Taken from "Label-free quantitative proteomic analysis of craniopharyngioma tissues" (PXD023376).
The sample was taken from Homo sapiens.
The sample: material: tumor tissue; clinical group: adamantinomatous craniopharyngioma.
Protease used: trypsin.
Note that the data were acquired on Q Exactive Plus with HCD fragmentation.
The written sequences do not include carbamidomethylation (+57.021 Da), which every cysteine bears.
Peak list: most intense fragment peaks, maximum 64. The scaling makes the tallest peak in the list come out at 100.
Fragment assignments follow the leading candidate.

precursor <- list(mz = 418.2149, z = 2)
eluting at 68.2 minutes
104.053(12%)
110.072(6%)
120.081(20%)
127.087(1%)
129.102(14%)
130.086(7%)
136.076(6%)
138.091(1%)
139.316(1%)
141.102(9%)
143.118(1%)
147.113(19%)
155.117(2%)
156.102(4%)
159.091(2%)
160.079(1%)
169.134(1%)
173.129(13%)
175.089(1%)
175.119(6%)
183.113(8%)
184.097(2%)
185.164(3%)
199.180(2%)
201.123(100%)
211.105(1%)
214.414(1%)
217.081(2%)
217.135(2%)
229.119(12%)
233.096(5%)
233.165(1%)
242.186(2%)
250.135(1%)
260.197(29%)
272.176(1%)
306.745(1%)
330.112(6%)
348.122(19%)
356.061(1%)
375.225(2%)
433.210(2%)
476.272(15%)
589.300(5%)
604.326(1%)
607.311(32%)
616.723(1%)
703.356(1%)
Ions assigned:
| m/z | ion |
|---|---|
| 147.113 | y1+ |
| 260.197 | y2+ |
| 375.225 | y3+ |
| 476.272 | y4+ |
| 607.311 | y5+ |
| 229.119 | b2+ |
| 129.102 | y1-H2O+ |
| 130.086 | y1-NH3+ |
| 242.186 | y2-H2O+ |
| 589.300 | y5-H2O+ |
| 211.105 | b2-H2O+ |
| 201.123 | a2+ |
| 217.081 | internal-TD |
| 233.096 | internal-MT |
| 330.112 | internal-MTD-H2O |
| 348.122 | internal-MTD |
| 104.053 | immonium M |
Putative IDs: {"DLMTDLK": "99%"}
Mods: none
Chemical formula: C35H62N8O13S
Calculated mass: 834.4157 Da
Error: -0.5 ppm
Matched intensity: 73%
Cleavages seen: 5 of 6
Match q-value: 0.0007
Protein match: Annexin A6 (ANXA6, P08133)
Position in protein: 412-418
Stretches of unproven order: D1-L2